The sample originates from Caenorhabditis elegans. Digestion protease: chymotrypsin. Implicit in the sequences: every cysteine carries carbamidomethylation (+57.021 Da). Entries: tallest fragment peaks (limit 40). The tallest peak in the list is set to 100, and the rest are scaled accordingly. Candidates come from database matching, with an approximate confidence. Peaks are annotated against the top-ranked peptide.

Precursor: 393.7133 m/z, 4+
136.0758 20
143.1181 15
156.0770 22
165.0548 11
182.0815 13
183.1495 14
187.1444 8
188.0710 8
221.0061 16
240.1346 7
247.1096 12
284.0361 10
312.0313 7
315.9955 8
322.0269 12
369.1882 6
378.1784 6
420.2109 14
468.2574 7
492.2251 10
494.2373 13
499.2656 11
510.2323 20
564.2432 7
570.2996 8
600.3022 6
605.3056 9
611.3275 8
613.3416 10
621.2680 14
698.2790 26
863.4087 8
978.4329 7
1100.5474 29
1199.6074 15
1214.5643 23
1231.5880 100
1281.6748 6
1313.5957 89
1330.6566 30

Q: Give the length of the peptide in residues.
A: Its length is 13 residues.

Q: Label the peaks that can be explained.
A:
1231.5880	y10
1330.6566	y11
1214.5643	y10-NH3
621.2680	y5
492.2251	y4
611.3275	internal-PRDNK
863.4087	y7
978.4329	y8
468.2574	internal-VPRD
369.1882	internal-PRD

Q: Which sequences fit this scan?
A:
1. IKVPRDNKEREGM - 0.99

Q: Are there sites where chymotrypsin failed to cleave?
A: None.

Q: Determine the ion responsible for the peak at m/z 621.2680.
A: m/z 621.2680 = y5; the last 5 residues (EREGM), charge 1+.

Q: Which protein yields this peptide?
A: Protein SEC13 homolog (npp-20, Q9N4A7), residues 290 to 302.

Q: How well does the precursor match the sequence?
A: The m/z should be 393.7135 in theory, so the error is -0.5 ppm.